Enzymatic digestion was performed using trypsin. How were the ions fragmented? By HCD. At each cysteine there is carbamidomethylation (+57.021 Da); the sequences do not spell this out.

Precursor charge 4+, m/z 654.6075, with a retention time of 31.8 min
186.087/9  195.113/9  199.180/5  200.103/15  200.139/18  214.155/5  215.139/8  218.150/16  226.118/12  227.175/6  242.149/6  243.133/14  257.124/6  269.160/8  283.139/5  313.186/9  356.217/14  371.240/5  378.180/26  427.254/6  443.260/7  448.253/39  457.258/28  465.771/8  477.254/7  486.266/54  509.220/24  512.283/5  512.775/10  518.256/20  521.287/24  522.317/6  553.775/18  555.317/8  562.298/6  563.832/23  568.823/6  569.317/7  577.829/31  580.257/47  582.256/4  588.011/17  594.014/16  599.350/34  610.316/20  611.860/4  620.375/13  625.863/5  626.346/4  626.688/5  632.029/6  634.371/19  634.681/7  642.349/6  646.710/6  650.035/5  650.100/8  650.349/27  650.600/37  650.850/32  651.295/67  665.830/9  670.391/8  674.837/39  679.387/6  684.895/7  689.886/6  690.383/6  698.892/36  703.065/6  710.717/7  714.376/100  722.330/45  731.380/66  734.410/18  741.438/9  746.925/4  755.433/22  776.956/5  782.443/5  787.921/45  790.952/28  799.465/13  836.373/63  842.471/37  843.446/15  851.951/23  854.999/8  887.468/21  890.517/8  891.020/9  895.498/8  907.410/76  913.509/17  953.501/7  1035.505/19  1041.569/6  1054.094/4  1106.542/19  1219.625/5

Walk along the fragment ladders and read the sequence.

Converting the precursor at m/z 654.6075 (4+) to neutral mass gives 2614.401 Da.

The y ions, taken from the C-terminus, build up from water plus a proton (19.018):
y2 218.150: +199.132 = a mass that would fit A + K
y3 378.180: +160.030 = C(+57.02)
y4 509.220: +131.040 = M
y5 580.257: +71.037 = A
y6 651.295: +71.038 = A
y7 722.330: +71.035 = A
y8 836.373: +114.043 = N
y9 907.410: +71.037 = A
y10 1035.505: +128.095 = K
y11 1106.542: +71.037 = A
y12 1219.625: +113.083 = L/I
Remainder from the last y ion to MH+: 1395.78 = residues left unassigned

b series, N-terminal residue first, counted from a proton (1.007):
b ion 371.240: +370.233 = residues left unassigned
b ion 486.266: +115.026 = D
b ion 599.350: +113.084 = L/I
b ion 714.376: +115.026 = D
b ion 842.471: +128.095 = K
b ion 913.509: +71.038 = A
b ion 1041.569: +128.060 = Q

Joining the ladders at b 1041.569 and y 1219.625: 355.22 = residues left unassigned

Reading, N- to C-terminus: {370.233}DLDKAQ{355.22}LAKANAAAMC{199.132} (unresolved stretches are given as masses). L stands for leucine or isoleucine, which have the same mass.

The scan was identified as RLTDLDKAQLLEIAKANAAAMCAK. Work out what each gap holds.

- RLT: calculated 370.233, observed 370.233
- LLE: calculated 355.211, observed 355.22
- AK: calculated 199.132, observed 199.132
Calculated mass 2614.393 Da; observed 2614.401 Da.

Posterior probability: 0.99
Explained peaks:
m/z 186.087: internal AN
m/z 199.180: internal LL-CO
m/z 200.103: internal AQ
m/z 200.139: y2-H2O
m/z 214.155: internal QL-CO
m/z 215.139: internal LT
m/z 218.150: y2
m/z 227.175: internal LL
m/z 242.149: internal QL
m/z 243.133: internal LE
m/z 257.124: internal ANA
m/z 313.186: internal AQL
m/z 356.217: internal LLE
m/z 371.240: b3
m/z 378.180: y3
m/z 427.254: internal LEIA
m/z 448.253: b8-H2O++
m/z 457.258: b8++
m/z 486.266: b4
m/z 509.220: y4
m/z 512.283: b9-H2O++
m/z 512.775: b9-NH3++
m/z 518.256: y10++
m/z 521.287: b9++
m/z 553.775: y11++
m/z 568.823: b10-H2O++
m/z 569.317: b10-NH3++
m/z 577.829: b10++
m/z 580.257: y5
m/z 594.014: b16+++
m/z 599.350: b5
m/z 610.316: y12++
m/z 625.863: b11-NH3++
m/z 632.029: b17+++
m/z 634.371: b11++
m/z 634.681: y18+++
m/z 650.100: parent-H2O++++
m/z 650.349: parent-NH3++++
m/z 650.600: parent-NH3++++ iso1
m/z 650.850: parent-NH3++++ iso2
m/z 651.295: y6
m/z 665.830: y13-H2O++
m/z 674.837: y13++
m/z 679.387: b19+++
m/z 689.886: b12-H2O++
m/z 690.383: b12-NH3++
m/z 698.892: b12++
m/z 703.065: b20+++
m/z 710.717: y20+++
m/z 714.376: b6
m/z 722.330: y7
m/z 731.380: y14++
m/z 746.925: b13-NH3++
m/z 755.433: b13++
m/z 782.443: b14-NH3++
m/z 787.921: y15++
m/z 790.952: b14++
m/z 836.373: y8
m/z 842.471: b7
m/z 851.951: y16++
m/z 854.999: b15++
m/z 887.468: y17++
m/z 890.517: b16++
m/z 891.020: b16++ iso1
m/z 895.498: b8-H2O
m/z 907.410: y9
m/z 913.509: b8
m/z 1035.505: y10
m/z 1041.569: b9
m/z 1054.094: b20++
m/z 1106.542: y11
m/z 1219.625: y12